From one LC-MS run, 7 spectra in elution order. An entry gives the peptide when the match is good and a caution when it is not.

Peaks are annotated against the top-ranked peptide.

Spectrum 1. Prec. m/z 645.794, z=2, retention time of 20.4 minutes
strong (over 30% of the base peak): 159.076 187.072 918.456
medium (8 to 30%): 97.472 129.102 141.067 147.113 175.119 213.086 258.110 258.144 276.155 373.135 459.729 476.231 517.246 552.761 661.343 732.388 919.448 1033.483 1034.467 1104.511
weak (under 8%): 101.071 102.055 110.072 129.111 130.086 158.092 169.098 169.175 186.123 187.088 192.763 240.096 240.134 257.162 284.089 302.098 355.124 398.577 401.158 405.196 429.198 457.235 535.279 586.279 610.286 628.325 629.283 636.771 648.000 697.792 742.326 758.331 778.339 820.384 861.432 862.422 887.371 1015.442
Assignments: {"y1": 147.11, "y2": 276.16, "y3": 405.20, "y4": 476.23, "y5": 661.34, "y6": 732.39, "y7": 861.43, "y8": 918.46, "y8++": 459.73, "y9": 1033.48, "y9++": 517.25, "y10": 1104.51, "y10++": 552.76, "b2": 187.07, "b3": 258.11, "b4": 373.14, "b10": 1015.44, "y1-H2O": 129.10, "y1-NH3": 130.09, "y2-H2O": 258.14, "b3-H2O": 240.10, "b4-H2O": 355.12, "a2": 159.08, "AK[+57.0215] internal": 257.16, "DGE-H2O internal": 284.09, "DGE internal": 302.10, "immonium E": 102.06}
Best match: DAADGEAK[+57.0215]AEEK (confidence 0.75)

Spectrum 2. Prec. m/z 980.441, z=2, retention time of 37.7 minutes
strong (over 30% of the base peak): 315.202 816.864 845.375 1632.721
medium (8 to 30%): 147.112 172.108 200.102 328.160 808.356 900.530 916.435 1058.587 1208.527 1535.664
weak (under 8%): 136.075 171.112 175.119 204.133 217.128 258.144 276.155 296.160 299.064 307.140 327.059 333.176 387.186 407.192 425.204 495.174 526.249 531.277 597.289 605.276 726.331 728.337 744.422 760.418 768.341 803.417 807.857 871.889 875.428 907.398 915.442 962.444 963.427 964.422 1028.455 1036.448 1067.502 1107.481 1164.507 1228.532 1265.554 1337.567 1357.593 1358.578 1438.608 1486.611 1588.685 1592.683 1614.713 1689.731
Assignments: -
Best match: no reliable match

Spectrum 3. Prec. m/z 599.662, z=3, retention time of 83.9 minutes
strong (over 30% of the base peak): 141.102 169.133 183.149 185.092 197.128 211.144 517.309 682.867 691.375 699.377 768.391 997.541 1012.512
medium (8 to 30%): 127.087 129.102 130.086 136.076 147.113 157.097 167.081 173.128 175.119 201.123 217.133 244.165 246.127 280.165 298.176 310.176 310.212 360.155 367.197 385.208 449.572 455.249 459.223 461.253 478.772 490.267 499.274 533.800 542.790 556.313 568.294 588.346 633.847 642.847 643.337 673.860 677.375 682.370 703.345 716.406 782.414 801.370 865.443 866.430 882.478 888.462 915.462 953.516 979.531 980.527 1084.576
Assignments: -
Best match: none found

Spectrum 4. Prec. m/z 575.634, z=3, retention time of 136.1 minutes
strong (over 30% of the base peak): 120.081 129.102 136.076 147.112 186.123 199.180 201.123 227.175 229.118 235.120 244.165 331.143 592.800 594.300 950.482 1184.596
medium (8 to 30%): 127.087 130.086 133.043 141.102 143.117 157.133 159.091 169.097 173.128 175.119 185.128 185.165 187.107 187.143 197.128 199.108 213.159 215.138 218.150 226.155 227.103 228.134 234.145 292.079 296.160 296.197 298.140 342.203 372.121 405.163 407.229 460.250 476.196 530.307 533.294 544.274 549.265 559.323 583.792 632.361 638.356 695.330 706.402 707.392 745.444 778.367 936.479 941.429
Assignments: {"y1": 147.11, "b2": 229.12, "b10++": 583.79, "y1-H2O": 129.10, "y1-NH3": 130.09, "a2": 201.12, "immonium F": 120.08}
Best match: VEFDTFGELKVPTDK (confidence 0.15); alternatively KLQGGGPQ[+0.9840]EPPNSRMK (confidence 0.15)
Another sequence also explains some of the peaks.

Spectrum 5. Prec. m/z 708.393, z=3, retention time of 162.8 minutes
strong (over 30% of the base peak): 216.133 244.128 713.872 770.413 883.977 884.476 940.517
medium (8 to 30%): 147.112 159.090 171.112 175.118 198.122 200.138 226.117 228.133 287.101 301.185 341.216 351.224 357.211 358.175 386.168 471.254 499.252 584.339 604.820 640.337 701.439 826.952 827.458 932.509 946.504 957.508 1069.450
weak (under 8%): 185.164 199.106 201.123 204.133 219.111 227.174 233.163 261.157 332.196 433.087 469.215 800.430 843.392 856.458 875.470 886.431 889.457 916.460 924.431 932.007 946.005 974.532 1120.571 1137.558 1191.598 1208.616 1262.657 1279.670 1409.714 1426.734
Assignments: {"y1": 175.12, "y6": 701.44, "y6++": 351.22, "y9": 974.53, "y11++": 604.82, "y12": 1279.67, "y12++": 640.34, "y13": 1426.73, "y13++": 713.87, "y14++": 770.41, "y15++": 826.95, "y16++": 883.98, "y17++": 940.52, "b2": 244.13, "b3": 357.21, "b4": 471.25, "b5": 584.34, "y8-NH3": 856.46, "y9-NH3": 957.51, "y10-NH3": 1120.57, "y11-NH3": 1191.60, "y13-NH3": 1409.71, "y16-NH3++": 875.47, "y17-NH3++": 932.01, "b2-H2O": 226.12, "b7-NH3": 827.46, "a2": 216.13, "IN-CO internal": 200.14, "FA internal": 219.11, "LL internal": 227.17, "IN internal": 228.13, "LF-CO internal": 233.16, "LF internal": 261.16, "LFA internal": 332.20, "INL internal": 341.22, "y16++ isotope": 884.48, "y17-NH3++ isotope": 932.51}
Best match: [+57.0215]-SVINLLFAAYTGDVSALRR (confidence 0.65)

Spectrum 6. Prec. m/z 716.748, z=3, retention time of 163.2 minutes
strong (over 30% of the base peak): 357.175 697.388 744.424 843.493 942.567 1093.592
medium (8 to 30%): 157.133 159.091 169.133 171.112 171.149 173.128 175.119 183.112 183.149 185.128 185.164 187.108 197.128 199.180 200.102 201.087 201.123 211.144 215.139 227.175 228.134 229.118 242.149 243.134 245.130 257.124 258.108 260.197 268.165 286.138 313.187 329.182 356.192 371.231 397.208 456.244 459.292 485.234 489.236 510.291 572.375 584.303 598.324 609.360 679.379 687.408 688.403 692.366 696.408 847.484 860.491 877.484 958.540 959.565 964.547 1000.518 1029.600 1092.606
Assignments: {"y2": 260.20, "y4": 459.29, "y5": 572.38, "y6": 687.41, "y7": 744.42, "y8": 843.49, "y9": 942.57, "b3": 258.11, "b4": 357.18, "b5": 456.24, "b6": 584.30, "b7": 697.39, "b10": 964.55, "b11": 1093.59, "y3-NH3": 371.23, "b7-H2O": 679.38, "a4": 329.18, "IA-CO internal": 157.13, "PV-CO internal": 169.13, "VA internal": 171.11, "IP-CO internal": 183.15, "IA internal": 185.13, "PV internal": 197.13, "AQ internal": 200.10, "AE internal": 201.09, "Q[+0.9840]V-CO internal": 201.12, "IP internal": 211.14, "EI-CO internal": 215.14, "VQ internal": 228.13, "Q[+0.9840]V internal": 229.12, "QI internal": 242.15, "EI internal": 243.13, "PVA internal": 268.17, "GQ[+0.9840]V internal": 286.14, "IAQ internal": 313.19, "PVAE internal": 397.21, "PVAEI internal": 510.29, "PVAEIV internal": 609.36}
Best match: AGQ[+0.9840]VVQIPVAEIVVGDIAQIK (confidence 0.75); alternatively AGQVVQ[+0.9840]IPVAEIVVGDIAQIK (confidence 0.15)
The fragments leave the site open.

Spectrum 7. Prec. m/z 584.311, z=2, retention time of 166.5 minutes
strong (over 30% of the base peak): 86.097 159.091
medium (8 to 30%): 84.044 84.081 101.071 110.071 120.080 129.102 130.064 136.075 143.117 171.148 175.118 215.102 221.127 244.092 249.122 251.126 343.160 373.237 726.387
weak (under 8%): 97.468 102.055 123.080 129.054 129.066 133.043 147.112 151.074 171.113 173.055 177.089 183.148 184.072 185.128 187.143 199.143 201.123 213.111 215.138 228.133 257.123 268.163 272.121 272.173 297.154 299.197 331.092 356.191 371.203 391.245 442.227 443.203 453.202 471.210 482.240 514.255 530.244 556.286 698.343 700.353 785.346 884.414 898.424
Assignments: -
Best match: no confident match

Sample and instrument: The biological material was derived from Mus musculus. Recorded for this sample: genotype: wild type. Protein cleavage by trypsin. Spectra were acquired by HCD fragmentation; the instrument was Q Exactive Plus.